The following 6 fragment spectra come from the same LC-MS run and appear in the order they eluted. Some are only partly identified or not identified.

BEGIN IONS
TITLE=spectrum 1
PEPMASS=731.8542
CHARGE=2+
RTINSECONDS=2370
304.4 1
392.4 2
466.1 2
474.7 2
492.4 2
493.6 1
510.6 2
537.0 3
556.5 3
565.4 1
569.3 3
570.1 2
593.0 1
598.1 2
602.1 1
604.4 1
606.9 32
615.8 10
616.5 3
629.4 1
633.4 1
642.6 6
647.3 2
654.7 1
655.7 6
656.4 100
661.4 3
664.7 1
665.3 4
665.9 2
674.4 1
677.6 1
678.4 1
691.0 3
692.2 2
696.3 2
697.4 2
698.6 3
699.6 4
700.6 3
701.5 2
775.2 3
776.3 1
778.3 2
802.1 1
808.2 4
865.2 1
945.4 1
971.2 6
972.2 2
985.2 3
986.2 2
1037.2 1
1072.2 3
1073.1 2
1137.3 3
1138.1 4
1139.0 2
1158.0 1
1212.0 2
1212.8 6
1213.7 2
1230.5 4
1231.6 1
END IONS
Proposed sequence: [iTRAQ8plex]-GADIM[Oxidation]YTGTVD (confidence 75%)
Labelled peaks:
- b9²⁺, 615.8
- b4, 661.4
- b5, 808.2
- b6, 971.2
- b6 iso1, 972.2
- b9, 1230.5
- b9 iso1, 1231.6

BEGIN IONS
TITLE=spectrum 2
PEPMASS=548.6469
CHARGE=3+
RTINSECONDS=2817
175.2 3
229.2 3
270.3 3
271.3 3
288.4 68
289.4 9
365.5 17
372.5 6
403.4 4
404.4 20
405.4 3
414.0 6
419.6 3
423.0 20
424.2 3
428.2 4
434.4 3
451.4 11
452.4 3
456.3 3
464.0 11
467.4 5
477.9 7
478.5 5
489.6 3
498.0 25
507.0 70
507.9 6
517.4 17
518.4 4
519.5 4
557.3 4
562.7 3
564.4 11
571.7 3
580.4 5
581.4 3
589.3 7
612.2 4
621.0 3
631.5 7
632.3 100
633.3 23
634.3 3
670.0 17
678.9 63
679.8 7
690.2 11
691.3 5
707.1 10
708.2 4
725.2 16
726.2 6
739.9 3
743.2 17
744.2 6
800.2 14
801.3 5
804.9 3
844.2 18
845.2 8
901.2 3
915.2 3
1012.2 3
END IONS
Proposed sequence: [iTRAQ8plex]-VIDPATAT[Dehydrated]SVDLR (confidence 30%) or [iTRAQ8plex]-VIDPAT[Dehydrated]ATSVDLR (confidence 15%)
The peaks do not settle the modification site.
Labelled peaks for the leading candidate:
- y1, 175.2
- y2, 288.4
- b1, 404.4
- b1 iso1, 405.4
- y8²⁺, 423.0
- b6²⁺, 451.4
- y10²⁺, 507.0
- b2, 517.4
- b2 iso1, 518.4
- y11²⁺, 564.4
- y5, 589.3
- b3, 632.3
- b3 iso1, 633.3
- b11-H2O²⁺, 670.0
- b11²⁺, 678.9
- y7, 743.2
- y7 iso1, 744.2
- b5, 800.2
- b5 iso1, 801.3
- y8, 844.2
- y8 iso1, 845.2

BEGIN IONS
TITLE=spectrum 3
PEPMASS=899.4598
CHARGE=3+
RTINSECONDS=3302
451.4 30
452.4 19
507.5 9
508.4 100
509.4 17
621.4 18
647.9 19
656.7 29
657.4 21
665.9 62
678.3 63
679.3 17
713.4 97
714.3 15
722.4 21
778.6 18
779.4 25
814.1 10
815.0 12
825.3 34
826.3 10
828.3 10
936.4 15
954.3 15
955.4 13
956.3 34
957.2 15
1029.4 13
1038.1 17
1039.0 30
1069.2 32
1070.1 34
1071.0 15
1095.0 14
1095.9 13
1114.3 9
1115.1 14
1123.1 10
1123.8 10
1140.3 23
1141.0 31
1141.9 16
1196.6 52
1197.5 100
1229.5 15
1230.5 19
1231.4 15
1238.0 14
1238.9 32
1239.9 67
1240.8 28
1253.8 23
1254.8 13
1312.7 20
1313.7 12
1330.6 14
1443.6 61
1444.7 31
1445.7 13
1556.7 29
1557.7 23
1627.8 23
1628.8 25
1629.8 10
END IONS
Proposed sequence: [iTRAQ8plex]-FSW[Dioxidation]AQGTDTILADEM[Oxidation]GLGK[iTRAQ8plex] (confidence 85%)
PTMs: an iTRAQ 8-plex tag on the N-terminus, dioxidation on W3, oxidation on M15 and an iTRAQ 8-plex tag on K19
Elemental formula: C104[13C]14H186N28[15N]2O39S
Matched intensity: 54%
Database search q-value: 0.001
Order not shown by the fragments: S2-A4, G6-D8
Labelled peaks:
- y1, 451.4
- y2, 508.4
- y2 iso1, 509.4
- y3, 621.4
- b9-H2O²⁺, 656.7
- b9²⁺, 665.9
- y4, 678.3
- y4 iso1, 679.3
- b10-H2O²⁺, 713.4
- b10²⁺, 722.4
- y5, 825.3
- y5 iso1, 826.3
- b4, 828.3
- b14²⁺ or y6-H2O, 936.4
- y6, 954.3
- b5, 956.3
- b5 iso1, 957.2
- b16-H2O²⁺, 1029.4
- y7, 1069.2
- b17²⁺, 1095.0
- y18²⁺, 1123.1
- y8, 1140.3
- b8, 1229.5
- b9, 1330.6
- b10, 1443.6
- b10 iso1, 1444.7
- b11, 1556.7
- b11 iso1, 1557.7
- b12, 1627.8
- b12 iso1, 1628.8

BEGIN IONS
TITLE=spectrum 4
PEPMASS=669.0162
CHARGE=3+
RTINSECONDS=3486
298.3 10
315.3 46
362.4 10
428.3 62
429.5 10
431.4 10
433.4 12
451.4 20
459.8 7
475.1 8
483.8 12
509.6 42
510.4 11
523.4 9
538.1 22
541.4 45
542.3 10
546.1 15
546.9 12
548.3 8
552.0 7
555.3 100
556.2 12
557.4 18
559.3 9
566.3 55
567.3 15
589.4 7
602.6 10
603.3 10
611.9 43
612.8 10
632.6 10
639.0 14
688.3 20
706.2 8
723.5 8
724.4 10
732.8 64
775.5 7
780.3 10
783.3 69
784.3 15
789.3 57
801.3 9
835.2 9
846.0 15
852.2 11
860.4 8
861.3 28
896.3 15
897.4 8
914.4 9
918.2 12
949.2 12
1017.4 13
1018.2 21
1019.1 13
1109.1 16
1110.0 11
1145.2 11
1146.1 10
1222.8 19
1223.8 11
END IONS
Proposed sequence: [iTRAQ8plex]-GAGTDENC[Carbamidomethyl]LIEILAS[Dehydrated]R (confidence 85%)
PTMs: an iTRAQ 8-plex tag on the N-terminus, carbamidomethylation on C8 and dehydration on S15
Elemental formula: C77[13C]7H141N24[15N]O29S
Matched intensity: 48%
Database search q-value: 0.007
Order not shown by the fragments: G3-D5, E6-C8, I10-E11, A14-R16
Labelled peaks:
- y3, 315.3
- b1, 362.4
- y4, 428.3
- y4 iso1, 429.5
- b2, 433.4
- y5-H2O, 523.4
- y5, 541.4
- y5 iso1, 542.3
- b8²⁺, 555.3
- b9²⁺, 611.9
- b5-H2O, 688.3
- b5, 706.2
- b11²⁺, 732.8
- y7, 783.3
- y7 iso1, 784.3
- b12²⁺, 789.3
- b13²⁺, 846.0

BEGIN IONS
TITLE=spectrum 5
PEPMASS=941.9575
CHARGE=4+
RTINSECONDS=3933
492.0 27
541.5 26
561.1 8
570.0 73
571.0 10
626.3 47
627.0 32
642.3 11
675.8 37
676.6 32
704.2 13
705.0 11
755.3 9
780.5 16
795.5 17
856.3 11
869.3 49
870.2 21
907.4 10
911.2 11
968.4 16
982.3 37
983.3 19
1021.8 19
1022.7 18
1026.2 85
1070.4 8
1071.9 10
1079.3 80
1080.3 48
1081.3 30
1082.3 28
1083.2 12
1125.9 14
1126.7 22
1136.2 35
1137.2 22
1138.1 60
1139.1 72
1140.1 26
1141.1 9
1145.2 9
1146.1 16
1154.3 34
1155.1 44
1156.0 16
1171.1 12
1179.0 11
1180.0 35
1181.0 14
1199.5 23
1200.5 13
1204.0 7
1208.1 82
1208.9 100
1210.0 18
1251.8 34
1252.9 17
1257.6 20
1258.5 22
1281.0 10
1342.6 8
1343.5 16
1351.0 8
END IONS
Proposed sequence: [iTRAQ8plex]-SSYLNIVGLVGSIDNDFC[Carbamidomethyl]GTDM[Dioxidation]TIGTDSALHR (confidence 35%)
Labelled peaks:
- b3, 642.3
- b4, 755.3
- y8, 856.3
- b5, 869.3
- b5 iso1, 870.2
- y16²⁺, 907.4
- b6, 982.3
- b6 iso1, 983.3
- y18²⁺, 1021.8
- y10, 1070.4
- y19²⁺, 1079.3
- y20²⁺, 1136.2
- y21²⁺, 1180.0
- y22²⁺, 1208.1
- b20²⁺, 1208.9
- b9, 1251.8
- b9 iso1, 1252.9
- y23²⁺ or b21-H2O²⁺, 1257.6
- y25²⁺, 1342.6

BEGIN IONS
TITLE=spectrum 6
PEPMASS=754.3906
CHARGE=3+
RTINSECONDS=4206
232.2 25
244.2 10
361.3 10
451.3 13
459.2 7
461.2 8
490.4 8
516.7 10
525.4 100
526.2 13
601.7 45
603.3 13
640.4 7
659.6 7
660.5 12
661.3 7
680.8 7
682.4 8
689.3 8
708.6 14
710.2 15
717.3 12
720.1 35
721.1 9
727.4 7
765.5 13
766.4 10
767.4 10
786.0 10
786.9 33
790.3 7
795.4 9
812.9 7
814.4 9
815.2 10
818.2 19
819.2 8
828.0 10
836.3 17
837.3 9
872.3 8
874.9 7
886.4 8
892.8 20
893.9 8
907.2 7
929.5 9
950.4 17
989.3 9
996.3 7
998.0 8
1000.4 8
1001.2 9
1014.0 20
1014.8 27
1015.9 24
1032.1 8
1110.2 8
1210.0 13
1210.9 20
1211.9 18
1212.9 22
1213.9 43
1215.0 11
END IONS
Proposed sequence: [iTRAQ8plex]-GMPPPLRGGPGGPGGPGGPMGR picked at isotope +1 (confidence 50%) or [iTRAQ8plex]-MEIDDMASNIEAVSK[iTRAQ8plex] (confidence 10%)
The fragments do not clearly separate these candidates.
Labelled peaks for the leading candidate:
- y2, 232.2
- y11-H2O²⁺, 461.2
- y18³⁺, 525.4
- b12-H2O²⁺, 680.8
- y16²⁺, 682.4
- b15²⁺, 795.4
- y19²⁺, 836.3
- y21²⁺, 950.4

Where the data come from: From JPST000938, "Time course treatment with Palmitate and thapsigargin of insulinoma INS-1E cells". The material is from Rattus rattus. Digested with trypsin. The fragmentation method was CID, and the measurements were made on LTQ Orbitrap Velos. Low-resolution MS/MS; allow 0.5 m/z on fragment masses.